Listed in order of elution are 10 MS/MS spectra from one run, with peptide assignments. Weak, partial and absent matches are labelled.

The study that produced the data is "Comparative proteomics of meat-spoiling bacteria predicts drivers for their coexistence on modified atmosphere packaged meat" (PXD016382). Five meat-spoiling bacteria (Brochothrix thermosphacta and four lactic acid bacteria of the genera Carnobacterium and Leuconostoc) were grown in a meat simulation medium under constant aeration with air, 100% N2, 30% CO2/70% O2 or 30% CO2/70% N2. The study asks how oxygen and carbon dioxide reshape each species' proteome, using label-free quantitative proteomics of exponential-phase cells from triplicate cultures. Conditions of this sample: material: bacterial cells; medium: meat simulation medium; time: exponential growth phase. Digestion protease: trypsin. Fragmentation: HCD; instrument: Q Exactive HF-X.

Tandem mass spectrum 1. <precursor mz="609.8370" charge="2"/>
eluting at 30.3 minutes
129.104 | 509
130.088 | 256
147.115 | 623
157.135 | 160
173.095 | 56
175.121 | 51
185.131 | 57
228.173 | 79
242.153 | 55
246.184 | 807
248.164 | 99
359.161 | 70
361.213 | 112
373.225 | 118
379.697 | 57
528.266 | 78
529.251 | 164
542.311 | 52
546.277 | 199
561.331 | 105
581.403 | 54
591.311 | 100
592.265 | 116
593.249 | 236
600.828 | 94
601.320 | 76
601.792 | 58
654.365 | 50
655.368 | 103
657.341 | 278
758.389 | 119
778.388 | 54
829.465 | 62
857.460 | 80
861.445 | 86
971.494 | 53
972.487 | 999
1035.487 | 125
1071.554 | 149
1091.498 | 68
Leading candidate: RGQSIDTVDVK picked at isotope +1 (0.99)
Bonds covered: 6 of 10 | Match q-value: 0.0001
Annotation: 147.115 -> y1; 246.184 -> y2; 361.213 -> y3; 561.331 -> y5; 542.311 -> b5; 657.341 -> b6; 758.389 -> b7; 379.697 -> b7^2; 857.460 -> b8; 972.487 -> b9; 1071.554 -> b10; 129.104 -> y1-18; 130.088 -> y1-17; 228.173 -> y2-18; 829.465 -> a8; 600.828 -> prec-17^2

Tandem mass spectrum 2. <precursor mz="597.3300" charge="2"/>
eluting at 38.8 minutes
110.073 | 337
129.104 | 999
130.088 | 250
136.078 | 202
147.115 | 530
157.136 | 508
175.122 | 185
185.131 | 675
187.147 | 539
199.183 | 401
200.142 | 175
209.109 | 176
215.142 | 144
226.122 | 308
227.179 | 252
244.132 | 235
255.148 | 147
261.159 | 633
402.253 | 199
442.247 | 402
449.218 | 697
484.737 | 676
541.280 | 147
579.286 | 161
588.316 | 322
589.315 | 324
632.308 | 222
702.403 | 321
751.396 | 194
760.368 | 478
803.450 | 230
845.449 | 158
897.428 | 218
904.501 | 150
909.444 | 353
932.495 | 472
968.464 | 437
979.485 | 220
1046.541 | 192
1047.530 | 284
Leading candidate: RVADFLTENK picked at isotope +1 (0.99)
Bonds covered: 6 of 9 | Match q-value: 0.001 | Species: Carnobacterium divergens
Annotation: 147.115 -> y1; 261.159 -> y2; 442.247 -> b4; 589.315 -> b5; 702.403 -> b6; 803.450 -> b7; 932.495 -> b8; 1046.541 -> b9; 129.104 -> y1-18; 130.088 -> y1-17; 244.132 -> y2-17; 904.501 -> a8; 588.316 -> prec-17^2

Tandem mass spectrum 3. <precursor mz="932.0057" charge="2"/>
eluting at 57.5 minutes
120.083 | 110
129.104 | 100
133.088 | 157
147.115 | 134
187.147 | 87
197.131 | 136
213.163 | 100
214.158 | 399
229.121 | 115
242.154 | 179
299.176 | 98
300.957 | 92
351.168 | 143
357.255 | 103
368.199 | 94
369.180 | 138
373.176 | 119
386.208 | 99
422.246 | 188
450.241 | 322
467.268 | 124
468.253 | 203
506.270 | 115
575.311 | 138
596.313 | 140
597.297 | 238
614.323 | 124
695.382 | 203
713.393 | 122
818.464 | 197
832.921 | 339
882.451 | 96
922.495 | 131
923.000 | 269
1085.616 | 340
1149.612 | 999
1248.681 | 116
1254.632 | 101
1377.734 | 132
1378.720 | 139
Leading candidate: QIGSVEVPQEAFM[+15.9949]AVLK picked at isotope +1 (0.90)
Bonds covered: 7 of 16 | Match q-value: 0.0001 | Species: Carnobacterium divergens
Annotation: 147.115 -> y1; 1149.612 -> y10; 575.311 -> y10^2; 1248.681 -> y11; 1377.734 -> y12; 242.154 -> b2; 299.176 -> b3; 386.208 -> b4; 614.323 -> b6; 713.393 -> b7; 129.104 -> y1-18; 1085.616 -> y10-64; 368.199 -> b4-18; 369.180 -> b4-17; 467.268 -> b5-18; 468.253 -> b5-17; 596.313 -> b6-18; 597.297 -> b6-17; 695.382 -> b7-18; 214.158 -> a2; 922.495 -> prec-18^2; 197.131 -> internal VP; 213.163 -> internal VL; 229.121 -> internal VE; 373.176 -> internal GSVE; 120.083 -> immonium F; 923.000 -> prec-18^2 isotope

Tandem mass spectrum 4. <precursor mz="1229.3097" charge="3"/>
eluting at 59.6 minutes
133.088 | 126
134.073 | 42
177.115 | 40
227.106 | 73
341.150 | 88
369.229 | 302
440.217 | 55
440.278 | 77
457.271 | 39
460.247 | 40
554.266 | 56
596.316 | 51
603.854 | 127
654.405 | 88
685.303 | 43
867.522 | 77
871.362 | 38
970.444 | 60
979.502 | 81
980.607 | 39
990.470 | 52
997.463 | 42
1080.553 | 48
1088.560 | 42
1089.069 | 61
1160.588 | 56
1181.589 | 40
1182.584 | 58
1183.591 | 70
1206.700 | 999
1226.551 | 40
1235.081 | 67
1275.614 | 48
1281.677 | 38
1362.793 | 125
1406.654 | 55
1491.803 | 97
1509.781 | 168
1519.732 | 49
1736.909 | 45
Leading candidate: FKIDGDGFVTTQSLPENVNMEGVPEINVTLAPPR picked at isotope +1 (0.80); FKIDGDGFVTTQSLPEN[+0.9840]VNMEGVPEINVTLAPPR (0.05)
The extra dalton could be deamidation or an isotope peak.
Species: Carnobacterium divergens
Annotation (best match): 369.229 -> y3; 654.405 -> y6; 867.522 -> y8; 980.607 -> y9; 1206.700 -> y11; 603.854 -> y11^2; 1362.793 -> y13; 1736.909 -> y16; 1088.560 -> y20^2; 979.502 -> b9; 1080.553 -> b10; 1181.589 -> b11; 1509.781 -> b14; 227.106 -> internal PE; 341.150 -> internal PEN; 440.217 -> internal PENV; 554.266 -> internal PENVN; 685.303 -> internal PENVNM; 1089.069 -> y20^2 isotope; 1182.584 -> b11 isotope; 1183.591 -> b11 2nd isotope

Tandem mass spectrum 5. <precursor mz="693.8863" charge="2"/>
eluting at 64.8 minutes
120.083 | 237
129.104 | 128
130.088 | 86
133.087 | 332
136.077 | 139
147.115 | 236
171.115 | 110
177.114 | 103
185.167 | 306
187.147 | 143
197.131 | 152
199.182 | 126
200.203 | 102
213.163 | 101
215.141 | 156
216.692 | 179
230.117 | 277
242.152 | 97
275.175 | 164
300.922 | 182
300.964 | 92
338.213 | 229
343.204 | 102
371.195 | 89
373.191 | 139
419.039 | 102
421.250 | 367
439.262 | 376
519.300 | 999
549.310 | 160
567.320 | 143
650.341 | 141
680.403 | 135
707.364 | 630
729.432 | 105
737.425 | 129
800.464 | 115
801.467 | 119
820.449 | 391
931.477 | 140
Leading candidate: [-18.0106]-ELLTQLGMPFQK (0.75); other (0.25)
Annotation: 147.115 -> y1; 275.175 -> y2; 519.300 -> y4; 650.341 -> y5; 707.364 -> y6; 820.449 -> y7; 338.213 -> b3; 439.262 -> b4; 567.320 -> b5; 680.403 -> b6; 737.425 -> b7; 129.104 -> y1-18; 130.088 -> y1-17; 931.477 -> y8-17; 421.250 -> b4-18; 549.310 -> b5-18; 197.131 -> a2; 171.115 -> internal LG; 187.147 -> internal LT-28; 215.141 -> internal LT; 230.117 -> internal TQ; 242.152 -> internal QL; 343.204 -> internal LTQ; 373.191 -> internal PFQ; 120.083 -> immonium F

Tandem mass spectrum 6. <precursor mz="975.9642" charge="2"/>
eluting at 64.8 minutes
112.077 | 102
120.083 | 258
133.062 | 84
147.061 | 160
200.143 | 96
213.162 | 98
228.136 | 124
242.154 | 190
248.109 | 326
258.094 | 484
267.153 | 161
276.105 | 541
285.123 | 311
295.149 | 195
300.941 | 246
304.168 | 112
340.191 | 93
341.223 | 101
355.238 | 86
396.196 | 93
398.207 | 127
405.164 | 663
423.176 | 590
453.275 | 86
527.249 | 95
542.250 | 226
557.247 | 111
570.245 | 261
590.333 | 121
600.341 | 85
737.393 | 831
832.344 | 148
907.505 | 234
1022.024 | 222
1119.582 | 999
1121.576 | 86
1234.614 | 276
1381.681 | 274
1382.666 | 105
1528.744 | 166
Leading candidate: [+43.0058]-MTFFFDPDGLPLELHE (0.85); other (0.15)
Bonds covered: 10 of 15 | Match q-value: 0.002
Annotation: 285.123 -> y2; 398.207 -> y3; 527.249 -> y4; 737.393 -> y6; 907.505 -> y8; 1119.582 -> y10; 1234.614 -> y11; 1381.681 -> y12; 1528.744 -> y13; 276.105 -> b2; 423.176 -> b3; 570.245 -> b4; 832.344 -> b6; 258.094 -> b2-18; 405.164 -> b3-18; 147.061 -> a1; 248.109 -> a2; 542.250 -> a4; 267.153 -> internal FF-28; 295.149 -> internal FF; 340.191 -> internal PLE; 396.196 -> internal TFF; 453.275 -> internal LPLE; 557.247 -> internal FFFD; 590.333 -> internal PLELH; 120.083 -> immonium F

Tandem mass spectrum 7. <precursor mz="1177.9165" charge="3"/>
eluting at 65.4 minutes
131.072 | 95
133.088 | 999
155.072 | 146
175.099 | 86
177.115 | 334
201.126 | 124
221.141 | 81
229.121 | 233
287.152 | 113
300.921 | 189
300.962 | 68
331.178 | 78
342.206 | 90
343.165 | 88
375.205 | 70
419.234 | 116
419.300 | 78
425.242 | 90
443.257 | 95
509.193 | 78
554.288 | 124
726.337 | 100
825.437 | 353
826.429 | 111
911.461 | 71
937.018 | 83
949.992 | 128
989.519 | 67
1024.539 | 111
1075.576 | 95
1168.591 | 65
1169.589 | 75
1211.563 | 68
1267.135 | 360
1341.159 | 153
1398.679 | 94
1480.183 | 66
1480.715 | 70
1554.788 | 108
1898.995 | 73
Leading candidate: DLLTEYDFPGDDTPVIAGSALKALEGDASYEEK picked at isotope +2 (0.60); other (0.40)
Annotation: 726.337 -> y6; 1211.563 -> y11; 1024.539 -> y20^2; 1267.135 -> y25^2; 229.121 -> b2; 342.206 -> b3; 443.257 -> b4; 425.242 -> b4-18; 554.288 -> b5-18; 201.126 -> a2; 509.193 -> internal TEYD

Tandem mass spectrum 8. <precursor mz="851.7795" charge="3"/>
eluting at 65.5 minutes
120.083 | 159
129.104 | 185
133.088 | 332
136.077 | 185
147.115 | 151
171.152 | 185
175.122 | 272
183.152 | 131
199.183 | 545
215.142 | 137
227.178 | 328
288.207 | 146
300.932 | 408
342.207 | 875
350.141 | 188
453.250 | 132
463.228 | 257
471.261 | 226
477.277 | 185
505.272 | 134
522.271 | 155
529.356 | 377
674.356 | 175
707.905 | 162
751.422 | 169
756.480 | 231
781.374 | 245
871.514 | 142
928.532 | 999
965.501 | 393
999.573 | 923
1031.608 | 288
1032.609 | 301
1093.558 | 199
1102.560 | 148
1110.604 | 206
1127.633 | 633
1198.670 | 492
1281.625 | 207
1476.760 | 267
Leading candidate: ENKVPFLGIC[+57.0215]LGMQLAC[+57.0215]VEFAR picked at isotope +1 (0.90)
Bonds covered: 7 of 21 | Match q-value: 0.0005
Annotation: 175.122 -> y1; 522.271 -> y4; 781.374 -> y6; 965.501 -> y8; 1093.558 -> y9; 1281.625 -> y11; 471.261 -> b4; 453.250 -> b4-18; 120.083 -> immonium F

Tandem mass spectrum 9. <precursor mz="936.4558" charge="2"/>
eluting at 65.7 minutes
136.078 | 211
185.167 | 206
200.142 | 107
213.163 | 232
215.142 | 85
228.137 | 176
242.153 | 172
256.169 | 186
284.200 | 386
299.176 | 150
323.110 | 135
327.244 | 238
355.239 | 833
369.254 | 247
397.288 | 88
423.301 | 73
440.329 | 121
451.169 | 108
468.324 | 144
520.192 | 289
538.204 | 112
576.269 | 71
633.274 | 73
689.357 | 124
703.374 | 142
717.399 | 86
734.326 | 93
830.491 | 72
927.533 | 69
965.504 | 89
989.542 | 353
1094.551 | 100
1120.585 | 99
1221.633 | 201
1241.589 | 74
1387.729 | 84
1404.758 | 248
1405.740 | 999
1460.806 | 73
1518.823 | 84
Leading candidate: [+27.9949]-MYQSITMPEFEQLVK (0.40); other (0.60)
Annotation: 989.542 -> y8; 1120.585 -> y9; 1221.633 -> y10; 323.110 -> b2; 451.169 -> b3; 538.204 -> b4; 520.192 -> b4-18; 633.274 -> b5-18; 734.326 -> b6-18; 136.078 -> immonium Y

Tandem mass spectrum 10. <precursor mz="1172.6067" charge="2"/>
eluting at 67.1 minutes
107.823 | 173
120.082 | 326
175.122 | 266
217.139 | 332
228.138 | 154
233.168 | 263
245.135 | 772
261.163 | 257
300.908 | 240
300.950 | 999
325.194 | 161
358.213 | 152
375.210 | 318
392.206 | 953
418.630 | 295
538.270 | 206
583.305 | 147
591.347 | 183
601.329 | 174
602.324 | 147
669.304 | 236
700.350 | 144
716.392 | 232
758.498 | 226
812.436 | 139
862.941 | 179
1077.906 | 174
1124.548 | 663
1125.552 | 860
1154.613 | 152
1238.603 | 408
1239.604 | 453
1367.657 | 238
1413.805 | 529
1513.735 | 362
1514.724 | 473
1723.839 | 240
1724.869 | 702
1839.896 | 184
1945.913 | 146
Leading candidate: MIFINPIFQ[+0.9840]NPTGSIMSFER picked at isotope +1 (0.45); MIFINPIFQN[+0.9840]PTGSIMSFER picked at isotope +1 (0.40)
Annotation (best match): 175.122 -> y1; 538.270 -> y4; 1124.548 -> y10; 1238.603 -> y11; 1367.657 -> y12; 1514.724 -> y13; 1724.869 -> y15; 862.941 -> y15^2; 245.135 -> b2; 392.206 -> b3; 716.392 -> b6; 601.329 -> b5-18; 217.139 -> a2; 325.194 -> internal INP; 375.210 -> internal FIN; 120.082 -> immonium F; 1125.552 -> y10 isotope; 1239.604 -> y11 isotope